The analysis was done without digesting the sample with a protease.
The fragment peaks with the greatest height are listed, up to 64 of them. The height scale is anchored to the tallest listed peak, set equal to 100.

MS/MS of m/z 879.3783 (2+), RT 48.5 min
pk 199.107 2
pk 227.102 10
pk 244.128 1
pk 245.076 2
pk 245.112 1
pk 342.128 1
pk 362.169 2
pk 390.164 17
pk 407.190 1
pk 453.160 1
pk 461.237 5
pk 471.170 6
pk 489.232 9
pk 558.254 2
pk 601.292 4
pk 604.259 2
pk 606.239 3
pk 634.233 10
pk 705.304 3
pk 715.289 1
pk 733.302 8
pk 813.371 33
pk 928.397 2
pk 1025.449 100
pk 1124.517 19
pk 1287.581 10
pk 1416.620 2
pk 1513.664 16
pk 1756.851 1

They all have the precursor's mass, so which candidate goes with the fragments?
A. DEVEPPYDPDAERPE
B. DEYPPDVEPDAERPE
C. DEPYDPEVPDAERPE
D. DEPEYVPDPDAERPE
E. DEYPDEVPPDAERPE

D, DEPEYVPDPDAERPE. b and y ions matched: 7 for A, 6 for B, 8 for C, 14 for D and 6 for E.

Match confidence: very high, 99%
Fragment annotation:
227.10,y2-H2O
245.08,b2
245.11,y2
342.13,b3
390.16,internal PEY
407.19,y7(2+)
453.16,b4-H2O
471.17,b4
489.23,internal PEYV
601.29,y5
606.24,a5
634.23,b5
705.30,a6
715.29,b6-H2O
733.30,b6
813.37,y7
928.40,y8
1025.45,y9
1124.52,y10
1287.58,y11
1416.62,y12